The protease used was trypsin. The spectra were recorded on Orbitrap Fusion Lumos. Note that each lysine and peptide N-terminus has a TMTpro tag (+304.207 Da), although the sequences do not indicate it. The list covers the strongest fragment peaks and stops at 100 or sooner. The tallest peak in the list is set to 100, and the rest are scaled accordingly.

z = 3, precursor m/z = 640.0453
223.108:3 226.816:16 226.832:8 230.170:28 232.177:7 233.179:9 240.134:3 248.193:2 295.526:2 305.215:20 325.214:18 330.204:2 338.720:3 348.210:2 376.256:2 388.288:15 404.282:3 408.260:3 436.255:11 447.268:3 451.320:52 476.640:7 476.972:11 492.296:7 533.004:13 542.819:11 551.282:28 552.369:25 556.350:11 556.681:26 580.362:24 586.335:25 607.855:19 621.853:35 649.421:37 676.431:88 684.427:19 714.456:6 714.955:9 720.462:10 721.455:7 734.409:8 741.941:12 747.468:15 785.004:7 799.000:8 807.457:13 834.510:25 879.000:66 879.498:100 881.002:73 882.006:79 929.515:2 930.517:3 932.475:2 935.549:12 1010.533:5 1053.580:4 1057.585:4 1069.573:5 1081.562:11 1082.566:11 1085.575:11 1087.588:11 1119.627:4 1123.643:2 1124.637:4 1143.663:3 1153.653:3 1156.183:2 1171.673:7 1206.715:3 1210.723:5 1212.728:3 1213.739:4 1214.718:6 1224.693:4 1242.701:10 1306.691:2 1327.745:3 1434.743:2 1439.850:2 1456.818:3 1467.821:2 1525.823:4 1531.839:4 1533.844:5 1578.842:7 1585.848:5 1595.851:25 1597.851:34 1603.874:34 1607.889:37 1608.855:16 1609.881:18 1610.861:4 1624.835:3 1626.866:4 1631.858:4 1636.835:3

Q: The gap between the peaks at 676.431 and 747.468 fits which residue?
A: Observed 71.037, residue mass 71.037, matched to alanine (A).

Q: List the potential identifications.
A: MDKTSAPQK (99%)

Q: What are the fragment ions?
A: 305.22 -> tag ion; 330.20 -> y3-17^2; 338.72 -> y3^2; 408.26 -> a1; 436.26 -> b1; 451.32 -> y1; 492.30 -> b3^2; 542.82 -> b4^2; 551.28 -> b2; 586.34 -> b5^2; 621.85 -> b6^2; 676.43 -> y3; 684.43 -> y7^2; 734.41 -> b8^2; 741.94 -> y8^2; 747.47 -> y4; 935.55 -> y6; 1143.66 -> a5; 1153.65 -> b5-18; 1171.67 -> b5; 1224.69 -> b6-18; 1242.70 -> b6; 1467.82 -> b8